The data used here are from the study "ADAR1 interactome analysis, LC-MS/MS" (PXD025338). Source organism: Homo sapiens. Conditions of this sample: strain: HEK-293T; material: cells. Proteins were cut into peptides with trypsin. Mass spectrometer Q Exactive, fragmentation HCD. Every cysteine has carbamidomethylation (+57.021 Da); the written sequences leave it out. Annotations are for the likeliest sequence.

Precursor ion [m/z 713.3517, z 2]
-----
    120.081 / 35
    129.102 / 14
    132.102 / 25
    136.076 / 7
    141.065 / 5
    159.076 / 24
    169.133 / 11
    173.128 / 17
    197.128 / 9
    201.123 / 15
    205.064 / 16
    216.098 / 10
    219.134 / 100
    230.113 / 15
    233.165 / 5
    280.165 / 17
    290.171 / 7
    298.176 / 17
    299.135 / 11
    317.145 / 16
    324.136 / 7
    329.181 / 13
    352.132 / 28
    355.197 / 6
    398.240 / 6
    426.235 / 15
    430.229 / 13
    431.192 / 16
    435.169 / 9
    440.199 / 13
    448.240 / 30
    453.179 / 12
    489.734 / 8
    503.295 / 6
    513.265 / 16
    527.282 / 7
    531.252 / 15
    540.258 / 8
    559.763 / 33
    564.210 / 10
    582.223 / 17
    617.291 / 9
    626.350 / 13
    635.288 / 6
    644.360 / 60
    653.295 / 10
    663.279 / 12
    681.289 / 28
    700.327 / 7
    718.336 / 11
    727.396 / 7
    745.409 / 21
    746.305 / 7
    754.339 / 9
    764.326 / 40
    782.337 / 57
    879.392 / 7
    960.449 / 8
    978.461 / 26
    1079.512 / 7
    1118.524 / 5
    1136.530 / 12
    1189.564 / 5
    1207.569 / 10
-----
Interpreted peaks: 132.102 y1+; 219.134 y2+; 290.171 y3+; 448.240 y5+; 644.360 y7+; 745.409 y8+; 205.064 b2+; 352.132 b3+; 453.179 b4+; 582.223 b5+; 681.289 b6+; 782.337 b7+; 879.392 b8+; 978.461 b9+; 1079.512 b10+; 1136.530 b11+; 1207.569 b12+; 201.123 y2-H2O+; 329.181 y4-H2O+; 430.229 y5-H2O+; 626.350 y7-H2O+; 727.396 y8-H2O+; 141.065 b2-CH4SO+; 435.169 b4-H2O+; 564.210 b5-H2O+; 617.291 b6-CH4SO+; 663.279 b6-H2O+; 718.336 b7-CH4SO+; 764.326 b7-H2O+; 960.449 b9-H2O+; 1118.524 b11-H2O+; 1189.564 b12-H2O+; 324.136 a3+; 653.295 a6+; 754.339 a7+; 159.076 internal TG; 169.133 internal PV-CO; 197.128 internal PV; 216.098 internal GAS; 230.113 internal TGA; 280.165 internal VTP-H2O; 298.176 internal VTP; 317.145 internal TGAS; 355.197 internal PVTG; 426.235 internal PVTGA; 513.265 internal PVTGAS; 120.081 imm(F)
Candidates:
1. M[Oxidation]GFTEVTPVTGASL | 0.99
Mods: oxidation on M1; Precursor error: +2.2 ppm; Share of listed intensity explained: 82%; Bonds covered: 12 of 13; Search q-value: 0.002; Species: Homo sapiens; Precursor neutral mass: 1424.689 Da